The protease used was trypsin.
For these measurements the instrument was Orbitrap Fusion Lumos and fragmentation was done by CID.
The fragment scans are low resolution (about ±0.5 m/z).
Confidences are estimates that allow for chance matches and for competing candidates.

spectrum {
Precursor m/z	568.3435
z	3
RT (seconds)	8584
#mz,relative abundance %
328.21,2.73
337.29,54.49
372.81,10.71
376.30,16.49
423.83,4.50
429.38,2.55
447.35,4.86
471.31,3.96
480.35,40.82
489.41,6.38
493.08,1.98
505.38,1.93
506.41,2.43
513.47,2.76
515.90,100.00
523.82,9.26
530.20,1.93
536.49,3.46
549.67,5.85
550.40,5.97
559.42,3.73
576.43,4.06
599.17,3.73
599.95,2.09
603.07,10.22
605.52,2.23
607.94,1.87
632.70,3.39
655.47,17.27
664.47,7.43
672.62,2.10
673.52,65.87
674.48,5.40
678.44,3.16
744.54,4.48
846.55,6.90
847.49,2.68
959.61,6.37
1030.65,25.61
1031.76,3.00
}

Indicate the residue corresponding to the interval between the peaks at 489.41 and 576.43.
It works out to 87.02, which fits serine (S) (residue mass 87.03).

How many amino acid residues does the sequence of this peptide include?
A total of 12 residues.

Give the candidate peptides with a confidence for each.
[TMT6plex]-TFAEPALAPSLK[TMT6plex], secure, 99%

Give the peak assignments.
376.30 = y1, 489.41 = y2, 576.43 = y3, 673.52 = y4, 337.29 = y4++, 744.54 = y5, 372.81 = y5++, 429.38 = y6++, 513.47 = y8++, 678.44 = b4, 846.55 = b6, 423.83 = b6++, 959.61 = b7, 480.35 = b7++, 1030.65 = b8, 515.90 = b8++, 664.47 = b11++, 559.42 = y3-NH3, 655.47 = y4-H2O or b11-H2O++, 674.48 = y4 13C, 847.49 = b6 13C, 1031.76 = b8 13C